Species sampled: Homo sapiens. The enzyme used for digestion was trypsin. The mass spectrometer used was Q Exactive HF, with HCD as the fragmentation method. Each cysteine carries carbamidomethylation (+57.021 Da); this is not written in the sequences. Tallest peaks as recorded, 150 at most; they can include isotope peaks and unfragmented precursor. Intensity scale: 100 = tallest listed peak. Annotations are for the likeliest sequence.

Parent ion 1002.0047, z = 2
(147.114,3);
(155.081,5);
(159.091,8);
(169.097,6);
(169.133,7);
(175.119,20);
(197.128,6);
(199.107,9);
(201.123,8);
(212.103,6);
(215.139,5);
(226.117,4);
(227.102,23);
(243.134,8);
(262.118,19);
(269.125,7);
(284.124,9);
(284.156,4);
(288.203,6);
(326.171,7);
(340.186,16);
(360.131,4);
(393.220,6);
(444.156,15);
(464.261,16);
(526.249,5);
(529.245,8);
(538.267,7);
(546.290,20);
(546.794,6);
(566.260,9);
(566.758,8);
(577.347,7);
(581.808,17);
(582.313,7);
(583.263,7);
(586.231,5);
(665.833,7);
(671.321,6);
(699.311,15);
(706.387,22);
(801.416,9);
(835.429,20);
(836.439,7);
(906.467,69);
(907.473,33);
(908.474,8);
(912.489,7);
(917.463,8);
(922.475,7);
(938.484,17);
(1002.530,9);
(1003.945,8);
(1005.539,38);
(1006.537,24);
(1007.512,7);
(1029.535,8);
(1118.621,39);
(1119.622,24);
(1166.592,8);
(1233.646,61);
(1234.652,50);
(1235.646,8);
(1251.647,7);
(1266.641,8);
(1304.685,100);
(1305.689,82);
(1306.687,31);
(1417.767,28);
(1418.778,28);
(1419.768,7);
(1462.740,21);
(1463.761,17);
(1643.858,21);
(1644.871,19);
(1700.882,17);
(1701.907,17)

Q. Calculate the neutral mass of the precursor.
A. The expression (m/z − 1.00728) × 2 evaluates to 2001.995 Da.

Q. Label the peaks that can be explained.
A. y1 (175.119) | y3 (393.220) | y4 (464.261) | y5 (577.347) | y6 (706.387) | y7 (835.429) | y8 (906.467) | y9 (1005.539) | y10 (1118.621) | y11 (1233.646) | y12 (1304.685) | y13 (1417.767) | y15 (1643.858) | y16 (1700.882) | b4 (360.131) | b6 (586.231) | b7 (699.311) | a7 (671.321) | int GP (155.081) | int PE-28 (199.107) | int EL-28 (215.139) | int PE (227.102) | int EL (243.134) | int GPE (284.124) | int PEL (340.186) | int CGPE (444.156) | int PELAD (526.249) | y7+i (836.439) | y8+i (907.473) | y8+2i (908.474) | y9+i (1006.537) | y10+i (1119.622) | y11+i (1234.652) | y11+2i (1235.646) | y12+i (1305.689) | y12+2i (1306.687) | y13+i (1418.778) | y15+i (1644.871)

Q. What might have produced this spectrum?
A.
- AACGPELADLVAEELAFAR	99%

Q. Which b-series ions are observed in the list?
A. b4, b6 and b7.

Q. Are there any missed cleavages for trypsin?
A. None.

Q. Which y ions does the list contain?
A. y1, y3, y4, y5, y6, y7, y8, y9, y10, y11, y12, y13, y15 and y16.

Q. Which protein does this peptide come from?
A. Isoform 2 of Uncharacterized protein ZSWIM9 (ZSWIM9, Q86XI8-2), residues 828 to 846.